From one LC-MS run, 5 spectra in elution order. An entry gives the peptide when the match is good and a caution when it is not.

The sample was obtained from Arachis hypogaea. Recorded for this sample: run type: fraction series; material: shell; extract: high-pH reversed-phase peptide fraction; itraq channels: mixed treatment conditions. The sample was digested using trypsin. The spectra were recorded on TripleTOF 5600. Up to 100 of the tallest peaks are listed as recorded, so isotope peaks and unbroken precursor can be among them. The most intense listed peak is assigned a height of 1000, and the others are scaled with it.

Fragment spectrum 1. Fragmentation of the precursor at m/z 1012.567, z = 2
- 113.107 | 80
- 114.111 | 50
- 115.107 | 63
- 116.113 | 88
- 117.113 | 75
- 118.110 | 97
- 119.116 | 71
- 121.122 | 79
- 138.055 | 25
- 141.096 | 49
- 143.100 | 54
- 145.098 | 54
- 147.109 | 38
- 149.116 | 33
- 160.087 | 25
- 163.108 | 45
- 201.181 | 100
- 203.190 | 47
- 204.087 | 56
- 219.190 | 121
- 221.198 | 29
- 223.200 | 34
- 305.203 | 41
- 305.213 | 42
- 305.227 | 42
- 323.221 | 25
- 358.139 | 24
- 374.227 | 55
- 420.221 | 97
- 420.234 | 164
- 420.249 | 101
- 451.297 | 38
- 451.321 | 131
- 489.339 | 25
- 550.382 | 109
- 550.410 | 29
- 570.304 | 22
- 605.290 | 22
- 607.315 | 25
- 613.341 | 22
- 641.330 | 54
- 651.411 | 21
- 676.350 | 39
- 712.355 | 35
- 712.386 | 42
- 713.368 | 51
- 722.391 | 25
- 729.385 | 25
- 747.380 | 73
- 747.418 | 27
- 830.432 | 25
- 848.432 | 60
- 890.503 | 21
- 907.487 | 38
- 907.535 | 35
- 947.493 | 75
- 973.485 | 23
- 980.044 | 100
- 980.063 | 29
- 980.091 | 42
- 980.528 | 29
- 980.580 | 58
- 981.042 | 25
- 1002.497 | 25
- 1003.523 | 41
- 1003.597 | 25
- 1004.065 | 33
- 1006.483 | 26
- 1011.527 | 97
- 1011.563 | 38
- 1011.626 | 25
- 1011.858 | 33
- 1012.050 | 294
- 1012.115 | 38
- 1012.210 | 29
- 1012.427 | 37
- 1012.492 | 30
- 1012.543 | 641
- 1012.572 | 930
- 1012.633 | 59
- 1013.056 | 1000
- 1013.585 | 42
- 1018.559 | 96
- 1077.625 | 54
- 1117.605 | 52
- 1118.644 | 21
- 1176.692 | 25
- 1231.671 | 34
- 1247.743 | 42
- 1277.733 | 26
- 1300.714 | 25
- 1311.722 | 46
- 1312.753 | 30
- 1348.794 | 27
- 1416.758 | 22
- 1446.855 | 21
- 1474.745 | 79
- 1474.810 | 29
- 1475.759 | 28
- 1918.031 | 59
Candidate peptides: {"[+304.2054]-N[+0.9840]GGAAATVAVNAGDVK[+304.2054]": "almost certain"}
Share of listed intensity explained: 24% | Source protein: Uncharacterized protein (Ahy_B06g086102, A0A444YWP8) | Residues: 15-30 | Precursor neutral mass: 2023.119 Da | Order not shown by the fragments: G2-A5, A12-D14
Fragment matches:
451.321  y1 +K[+304.2054]
550.382  y2 +V
1077.625  y8
1176.692  y9 +V
1277.733  y10 +T
1348.794  y11 +A
420.234  b1 +[+304.2054]-N[+0.9840]
676.350  b5
747.380  b6 +A
848.432  b7 +T
947.493  b8 +V
1018.559  b9 +A
1117.605  b10 +V
1231.671  b11 +N
1474.745  b14 +AGD
890.503  y6-NH3
729.385  b6-H2O
830.432  b7-H2O
1004.065  parent-NH3(2+)
305.213  whole tag
113.107  reporter ion
114.111  reporter ion
115.107  reporter ion
116.113  reporter ion
117.113  reporter ion
118.110  reporter ion
119.116  reporter ion
121.122  reporter ion
1475.759  b14 13C

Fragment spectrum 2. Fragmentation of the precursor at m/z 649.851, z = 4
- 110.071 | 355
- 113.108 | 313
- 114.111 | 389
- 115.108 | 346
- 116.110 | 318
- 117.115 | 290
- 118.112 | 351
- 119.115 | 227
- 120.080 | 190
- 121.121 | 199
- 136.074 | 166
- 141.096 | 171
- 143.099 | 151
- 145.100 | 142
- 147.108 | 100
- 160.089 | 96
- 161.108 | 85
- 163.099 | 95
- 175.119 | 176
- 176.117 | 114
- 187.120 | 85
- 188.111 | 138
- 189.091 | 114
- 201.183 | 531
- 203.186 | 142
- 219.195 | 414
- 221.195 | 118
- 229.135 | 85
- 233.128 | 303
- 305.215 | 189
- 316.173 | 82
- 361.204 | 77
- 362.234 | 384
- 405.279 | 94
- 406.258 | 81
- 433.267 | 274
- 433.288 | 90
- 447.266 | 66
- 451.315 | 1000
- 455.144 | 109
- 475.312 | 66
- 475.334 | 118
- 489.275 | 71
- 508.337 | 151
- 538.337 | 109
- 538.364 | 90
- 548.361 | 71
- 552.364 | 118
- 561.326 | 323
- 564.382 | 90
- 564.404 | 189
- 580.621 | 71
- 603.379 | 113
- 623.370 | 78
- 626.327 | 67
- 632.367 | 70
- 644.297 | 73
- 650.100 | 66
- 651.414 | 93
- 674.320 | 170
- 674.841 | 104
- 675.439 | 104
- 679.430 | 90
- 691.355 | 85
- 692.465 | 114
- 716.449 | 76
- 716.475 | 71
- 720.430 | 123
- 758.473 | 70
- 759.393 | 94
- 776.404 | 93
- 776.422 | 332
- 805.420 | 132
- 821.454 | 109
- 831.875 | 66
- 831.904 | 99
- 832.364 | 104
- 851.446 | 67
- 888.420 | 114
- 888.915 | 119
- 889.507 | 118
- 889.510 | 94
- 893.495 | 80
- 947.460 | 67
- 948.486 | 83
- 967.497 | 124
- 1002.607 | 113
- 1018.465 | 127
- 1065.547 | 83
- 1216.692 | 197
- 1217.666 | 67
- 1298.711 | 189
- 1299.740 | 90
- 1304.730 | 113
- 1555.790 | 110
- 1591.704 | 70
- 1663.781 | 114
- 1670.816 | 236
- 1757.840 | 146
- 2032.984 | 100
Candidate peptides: {"[+304.2054]-AREDIIVN[+0.9840]SHDDSFQIK[+304.2054]": "highly likely"}
Share of listed intensity explained: 38% | Precursor neutral mass: 2595.375 Da | Order not shown by the fragments: A1-D4, V7-N8, S9-D11
Fragment matches:
451.315  y1 +K[+304.2054]
564.404  y2 +I
692.465  y3 +Q
776.422  b4
889.507  b5 +I
1002.607  b6 +I
1216.692  b8 +VN[+0.9840]
1555.790  b11 +SHD
1670.816  b12 +D
1757.840  b13 +S
2032.984  b15 +FQ
675.439  y3-NH3
759.393  b4-NH3
110.071  imm(H)
305.215  whole tag
113.108  reporter ion
114.111  reporter ion
115.108  reporter ion
116.110  reporter ion
117.115  reporter ion
118.112  reporter ion
119.115  reporter ion
121.121  reporter ion

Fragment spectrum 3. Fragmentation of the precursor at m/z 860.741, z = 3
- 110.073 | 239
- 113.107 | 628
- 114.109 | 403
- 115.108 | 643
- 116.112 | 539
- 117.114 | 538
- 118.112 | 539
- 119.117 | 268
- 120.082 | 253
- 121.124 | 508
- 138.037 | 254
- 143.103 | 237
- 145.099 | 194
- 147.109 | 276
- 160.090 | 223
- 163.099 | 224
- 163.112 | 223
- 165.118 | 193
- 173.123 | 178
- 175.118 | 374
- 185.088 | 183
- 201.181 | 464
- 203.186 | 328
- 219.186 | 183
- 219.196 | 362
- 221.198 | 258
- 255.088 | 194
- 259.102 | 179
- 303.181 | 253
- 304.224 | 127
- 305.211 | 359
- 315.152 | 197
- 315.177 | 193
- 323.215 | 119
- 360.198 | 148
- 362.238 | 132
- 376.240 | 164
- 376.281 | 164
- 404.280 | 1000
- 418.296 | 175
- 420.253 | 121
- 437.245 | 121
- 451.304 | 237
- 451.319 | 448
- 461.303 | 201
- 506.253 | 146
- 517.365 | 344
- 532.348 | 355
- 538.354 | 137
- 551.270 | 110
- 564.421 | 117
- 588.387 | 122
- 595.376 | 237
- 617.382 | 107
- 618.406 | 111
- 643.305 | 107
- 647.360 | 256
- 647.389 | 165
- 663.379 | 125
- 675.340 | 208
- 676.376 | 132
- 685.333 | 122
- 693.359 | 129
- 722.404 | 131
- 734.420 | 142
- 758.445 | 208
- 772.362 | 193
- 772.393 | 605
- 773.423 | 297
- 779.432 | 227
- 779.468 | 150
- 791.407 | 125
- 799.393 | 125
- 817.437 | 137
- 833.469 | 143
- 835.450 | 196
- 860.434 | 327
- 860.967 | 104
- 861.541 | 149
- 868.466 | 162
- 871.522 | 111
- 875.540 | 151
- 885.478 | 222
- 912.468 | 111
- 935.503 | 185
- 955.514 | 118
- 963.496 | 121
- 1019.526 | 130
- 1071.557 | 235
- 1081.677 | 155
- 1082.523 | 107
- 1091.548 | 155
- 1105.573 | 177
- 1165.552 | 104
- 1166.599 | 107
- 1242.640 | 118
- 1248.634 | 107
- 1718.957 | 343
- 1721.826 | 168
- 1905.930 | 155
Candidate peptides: {"[+304.2054]-VQDSTQSN[+0.9840]GDGDDALPWWQR": "about even", "[+304.2054]-VQDSTQSNGDGDDALPWWQR at M+1": "less likely"}
Precursor neutral mass: 2579.201 Da
Fragment matches (best match):
175.118  y1 +R
303.181  y2 +Q
675.340  y4 +WW
772.393  y5 +P
885.478  y6 +L
1071.557  y8 +DA
404.280  b1 +[+304.2054]-V
532.348  b2 +Q
647.360  b3 +D
835.450  b5 +ST
963.496  b6 +Q
1165.552  b8 +SN[+0.9840]
868.466  y6-NH3
817.437  b5-H2O
376.281  a1
113.107  reporter ion
114.109  reporter ion
115.108  reporter ion
116.112  reporter ion
117.114  reporter ion
118.112  reporter ion
119.117  reporter ion

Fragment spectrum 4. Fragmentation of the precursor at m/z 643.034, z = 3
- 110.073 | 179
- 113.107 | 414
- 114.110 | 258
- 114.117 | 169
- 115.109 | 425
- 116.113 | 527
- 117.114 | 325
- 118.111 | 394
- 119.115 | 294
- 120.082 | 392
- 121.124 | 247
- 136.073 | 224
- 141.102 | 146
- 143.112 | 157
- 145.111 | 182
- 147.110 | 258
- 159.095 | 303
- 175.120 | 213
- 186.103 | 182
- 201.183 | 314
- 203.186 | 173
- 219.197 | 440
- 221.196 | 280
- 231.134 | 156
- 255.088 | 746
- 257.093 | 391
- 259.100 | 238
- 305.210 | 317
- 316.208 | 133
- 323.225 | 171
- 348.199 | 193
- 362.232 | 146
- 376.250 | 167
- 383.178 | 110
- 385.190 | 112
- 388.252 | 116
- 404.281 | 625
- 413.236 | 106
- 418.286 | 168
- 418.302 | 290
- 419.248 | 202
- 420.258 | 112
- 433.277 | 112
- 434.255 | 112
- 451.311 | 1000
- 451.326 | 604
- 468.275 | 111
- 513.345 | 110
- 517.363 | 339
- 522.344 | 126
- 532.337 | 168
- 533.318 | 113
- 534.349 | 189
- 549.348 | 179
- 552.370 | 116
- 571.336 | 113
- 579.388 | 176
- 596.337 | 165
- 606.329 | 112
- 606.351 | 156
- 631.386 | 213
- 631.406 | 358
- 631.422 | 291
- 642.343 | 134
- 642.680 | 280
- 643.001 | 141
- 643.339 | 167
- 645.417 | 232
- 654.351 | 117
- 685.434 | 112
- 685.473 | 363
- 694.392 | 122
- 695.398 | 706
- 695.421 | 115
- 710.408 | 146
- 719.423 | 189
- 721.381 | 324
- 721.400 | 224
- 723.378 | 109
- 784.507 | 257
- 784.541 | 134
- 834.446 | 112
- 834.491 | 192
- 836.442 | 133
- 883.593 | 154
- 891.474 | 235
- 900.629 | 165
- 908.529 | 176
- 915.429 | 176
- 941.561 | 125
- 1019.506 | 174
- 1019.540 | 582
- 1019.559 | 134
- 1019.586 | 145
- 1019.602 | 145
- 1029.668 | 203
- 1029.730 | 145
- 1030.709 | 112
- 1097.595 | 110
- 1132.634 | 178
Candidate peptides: {"[+304.2054]-LMGDLGQIVPM[+15.9949]K[+304.2054] at M+1": "more likely than not"}
Precursor neutral mass: 1926.080 Da (M+1 peak)
Fragment matches:
451.311  y1 +K[+304.2054]
695.398  y3 +PM[+15.9949]
348.199  y3(2+)
418.302  b1 +[+304.2054]-L
606.351  b3 +MG
721.381  b4 +D
834.446  b5 +L
891.474  b6 +G
1019.559  b7 +Q
1132.634  b8 +I
534.349  y2-CH4SO
631.406  y3-CH4SO
305.210  whole tag
113.107  reporter ion
114.110  reporter ion
114.117  reporter ion
115.109  reporter ion
116.113  reporter ion
117.114  reporter ion
118.111  reporter ion
119.115  reporter ion

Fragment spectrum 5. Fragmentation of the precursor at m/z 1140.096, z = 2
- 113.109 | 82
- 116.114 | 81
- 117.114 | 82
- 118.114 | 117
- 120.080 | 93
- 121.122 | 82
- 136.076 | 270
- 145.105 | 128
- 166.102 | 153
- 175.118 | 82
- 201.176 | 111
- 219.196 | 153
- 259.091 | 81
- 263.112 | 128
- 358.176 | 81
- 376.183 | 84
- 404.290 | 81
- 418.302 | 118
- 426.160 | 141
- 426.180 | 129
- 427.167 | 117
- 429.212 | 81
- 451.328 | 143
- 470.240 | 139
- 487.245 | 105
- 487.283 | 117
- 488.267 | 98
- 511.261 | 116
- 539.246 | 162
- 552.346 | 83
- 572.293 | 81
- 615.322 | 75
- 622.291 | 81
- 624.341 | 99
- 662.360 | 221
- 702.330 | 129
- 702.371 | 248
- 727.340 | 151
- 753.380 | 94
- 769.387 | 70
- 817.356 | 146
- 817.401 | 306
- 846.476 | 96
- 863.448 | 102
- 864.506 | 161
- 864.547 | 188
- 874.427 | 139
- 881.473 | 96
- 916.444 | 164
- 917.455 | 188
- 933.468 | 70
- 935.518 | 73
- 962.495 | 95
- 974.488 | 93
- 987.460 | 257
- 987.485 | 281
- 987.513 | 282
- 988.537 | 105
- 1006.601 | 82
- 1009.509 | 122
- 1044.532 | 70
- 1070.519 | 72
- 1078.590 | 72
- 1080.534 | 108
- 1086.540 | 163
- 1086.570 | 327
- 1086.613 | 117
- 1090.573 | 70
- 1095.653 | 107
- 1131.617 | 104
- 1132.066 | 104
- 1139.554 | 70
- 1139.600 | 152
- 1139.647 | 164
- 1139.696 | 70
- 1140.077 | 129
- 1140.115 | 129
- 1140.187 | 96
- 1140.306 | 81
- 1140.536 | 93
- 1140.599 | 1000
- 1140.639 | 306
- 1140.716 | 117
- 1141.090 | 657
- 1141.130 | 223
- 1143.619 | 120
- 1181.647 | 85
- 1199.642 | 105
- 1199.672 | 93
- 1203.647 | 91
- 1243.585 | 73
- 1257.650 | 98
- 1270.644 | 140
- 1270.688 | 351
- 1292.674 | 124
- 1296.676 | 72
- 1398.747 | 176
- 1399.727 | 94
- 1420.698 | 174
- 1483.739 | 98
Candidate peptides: {"FDYILTQQALVAVDSGAPTNR": "almost certain"}
Share of listed intensity explained: 24% | Precursor neutral mass: 2278.177 Da | Order not shown by the fragments: F1-Y3, L5-T6, V13-S15, G16-N20
Fragment matches:
175.118  y1 +R
615.322  y6
916.444  y9 +VDS
987.485  y10 +A
1086.540  y11 +V
1199.642  y12 +L
1270.688  y13 +A
1398.747  y14 +Q
426.160  b3 +FDY
539.246  b4 +I
753.380  b6 +LT
1009.509  b8 +QQ
1080.534  b9 +A
1292.674  b11 +LV
470.240  y4-NH3
1181.647  y12-H2O
429.212  internal TQQA
136.076  imm(Y)
113.109  reporter ion
116.114  reporter ion
117.114  reporter ion
118.114  reporter ion
121.122  reporter ion
917.455  y9 13C